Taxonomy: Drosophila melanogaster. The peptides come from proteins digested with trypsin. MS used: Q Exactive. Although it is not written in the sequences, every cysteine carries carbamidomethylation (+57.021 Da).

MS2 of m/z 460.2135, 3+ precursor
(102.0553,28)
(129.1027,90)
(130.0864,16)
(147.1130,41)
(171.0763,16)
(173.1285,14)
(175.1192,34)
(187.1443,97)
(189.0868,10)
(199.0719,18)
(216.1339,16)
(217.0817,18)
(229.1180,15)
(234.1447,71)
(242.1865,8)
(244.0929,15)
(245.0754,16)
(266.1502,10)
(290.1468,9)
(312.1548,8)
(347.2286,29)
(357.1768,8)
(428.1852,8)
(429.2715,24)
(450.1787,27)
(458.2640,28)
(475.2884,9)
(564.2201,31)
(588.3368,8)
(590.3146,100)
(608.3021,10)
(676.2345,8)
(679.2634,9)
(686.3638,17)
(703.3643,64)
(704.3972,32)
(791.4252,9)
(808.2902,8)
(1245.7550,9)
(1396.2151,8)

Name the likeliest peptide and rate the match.
KLSELDENCDR, probability 99%

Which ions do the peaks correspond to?
Imm-E = 102.06; y1 = 175.12; y3-17^2 = 217.08; b2 = 242.19; y2 = 290.15; y3 = 450.18; b4 = 458.26; y4 = 564.22; y5-17 = 676.23; y6 = 808.29

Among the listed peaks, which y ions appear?
y1, y2, y3, y4 and y6.